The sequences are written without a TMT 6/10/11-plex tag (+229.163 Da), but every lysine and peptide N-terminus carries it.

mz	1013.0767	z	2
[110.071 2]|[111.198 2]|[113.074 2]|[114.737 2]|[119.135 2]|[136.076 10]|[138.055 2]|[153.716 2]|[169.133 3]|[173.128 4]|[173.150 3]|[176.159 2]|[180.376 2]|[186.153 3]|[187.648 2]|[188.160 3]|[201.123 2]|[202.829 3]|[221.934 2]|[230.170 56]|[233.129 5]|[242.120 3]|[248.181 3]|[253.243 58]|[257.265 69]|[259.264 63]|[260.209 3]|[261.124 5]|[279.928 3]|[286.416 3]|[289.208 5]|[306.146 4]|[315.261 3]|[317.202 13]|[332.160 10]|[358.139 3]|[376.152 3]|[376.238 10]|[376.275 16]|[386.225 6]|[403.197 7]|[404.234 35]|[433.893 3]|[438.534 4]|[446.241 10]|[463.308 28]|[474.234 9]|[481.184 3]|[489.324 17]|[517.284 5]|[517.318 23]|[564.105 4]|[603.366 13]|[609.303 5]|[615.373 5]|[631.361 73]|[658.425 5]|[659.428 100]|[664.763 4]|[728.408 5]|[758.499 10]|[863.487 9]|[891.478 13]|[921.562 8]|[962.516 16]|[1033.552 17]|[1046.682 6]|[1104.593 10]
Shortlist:
- SSLNPYAAAYVPVSK (99%)
Molecular formula: C88[13C]8H151N19[15N]2O26
Precursor error: +2.0 ppm
Intensity explained: 64%
Cleavages seen: 13 of 14
Source protein: CUE domain-containing protein (KIW84_060836, A0A9D4W2E5)
Protein's organism: Pisum sativum
Precursor neutral mass: 2024.139 Da
Interpreted peaks: {"y1": 376.275, "y2": 463.308, "y4": 659.428, "y5": 758.499, "y6": 921.562, "b1": 317.202, "b2": 404.234, "b3": 517.318, "b4": 631.361, "b5": 728.408, "b6": 891.478, "b7": 962.516, "b8": 1033.552, "b9": 1104.593, "b2-H2O": 386.225, "a1": 289.208, "a2": 376.238, "a3": 489.324, "a4": 603.366, "a6": 863.487, "SL-CO internal": 173.128, "SL internal": 201.123, "PY-CO internal": 233.129, "PY internal": 261.124, "YAA internal": 306.146, "PYA internal": 332.160, "PYAA internal": 403.197, "PYAAA internal": 474.234, "imm Y": 136.076, "tag ion": 230.170}

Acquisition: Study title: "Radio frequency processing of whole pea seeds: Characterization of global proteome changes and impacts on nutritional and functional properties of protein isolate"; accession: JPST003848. organism=Lathyrus oleraceus subsp. oleraceus. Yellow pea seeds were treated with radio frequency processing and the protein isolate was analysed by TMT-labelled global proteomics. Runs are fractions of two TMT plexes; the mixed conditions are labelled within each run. Conditions of this sample: material: seed protein isolate. Digestion: trypsin. These spectra were measured on Q Exactive.